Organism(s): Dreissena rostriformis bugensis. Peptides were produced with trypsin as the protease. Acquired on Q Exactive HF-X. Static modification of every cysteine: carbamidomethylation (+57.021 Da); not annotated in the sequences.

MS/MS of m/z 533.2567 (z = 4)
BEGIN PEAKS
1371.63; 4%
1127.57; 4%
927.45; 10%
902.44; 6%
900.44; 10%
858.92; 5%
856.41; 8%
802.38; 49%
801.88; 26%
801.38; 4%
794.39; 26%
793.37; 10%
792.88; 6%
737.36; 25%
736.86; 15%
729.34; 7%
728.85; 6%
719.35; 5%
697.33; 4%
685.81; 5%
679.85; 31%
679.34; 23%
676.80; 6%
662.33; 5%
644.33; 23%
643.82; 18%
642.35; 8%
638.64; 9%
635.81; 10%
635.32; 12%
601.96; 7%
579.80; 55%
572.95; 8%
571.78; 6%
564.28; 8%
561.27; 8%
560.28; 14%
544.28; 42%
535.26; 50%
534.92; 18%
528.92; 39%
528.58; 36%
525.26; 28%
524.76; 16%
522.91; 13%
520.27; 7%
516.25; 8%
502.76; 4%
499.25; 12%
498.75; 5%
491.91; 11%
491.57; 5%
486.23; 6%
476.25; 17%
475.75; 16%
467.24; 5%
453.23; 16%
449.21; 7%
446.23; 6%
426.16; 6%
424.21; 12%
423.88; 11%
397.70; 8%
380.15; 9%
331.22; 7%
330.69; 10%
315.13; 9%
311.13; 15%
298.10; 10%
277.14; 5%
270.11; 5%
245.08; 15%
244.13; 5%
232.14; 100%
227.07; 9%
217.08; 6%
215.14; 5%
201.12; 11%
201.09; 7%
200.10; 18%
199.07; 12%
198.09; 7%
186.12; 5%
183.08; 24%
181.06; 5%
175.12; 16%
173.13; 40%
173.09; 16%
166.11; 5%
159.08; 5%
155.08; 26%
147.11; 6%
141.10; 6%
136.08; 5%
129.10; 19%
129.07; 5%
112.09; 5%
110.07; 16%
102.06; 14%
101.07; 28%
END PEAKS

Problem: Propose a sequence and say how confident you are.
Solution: EAQSIEDAQAHRPHNVDGR, confident

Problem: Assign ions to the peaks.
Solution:
232.14  y2+
579.80  y10++
544.28  y9++
679.85  y12++ M+1
101.07  imm(Q)
794.39  y7+
737.36  y13++ M+1
183.08  b2-H2O+
679.34  y12++
644.33  y11++ M+1
643.82  y11++
476.25  y8++ M+1
475.75  y8++
175.12  y1+
453.23  y12+++
110.07  imm(H)
173.09  a2+
311.13  b3-H2O+
736.86  y13++
102.06  a1+
560.28  y5+
635.32  y11-NH3++
315.13  int(DAQ)
397.70  y7++
201.09  b2+
446.23  y4+
491.57  y13+++
467.24  y8-NH3++
112.09  imm(R-NH3)
697.33  y6+
801.38  y14++

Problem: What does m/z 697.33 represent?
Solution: The peak at m/z 697.33 is y6+: the last 6 residues (HNVDGR), charge 1+.

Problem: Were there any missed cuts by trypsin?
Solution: No missed cleavages.

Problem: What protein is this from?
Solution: RRM domain-containing protein (DPMN_153994, A0A9D4J5B4, Dreissena polymorpha), residues 65 to 83.

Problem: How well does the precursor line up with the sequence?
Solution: Theoretical m/z 533.2572; mass error -1.0 ppm.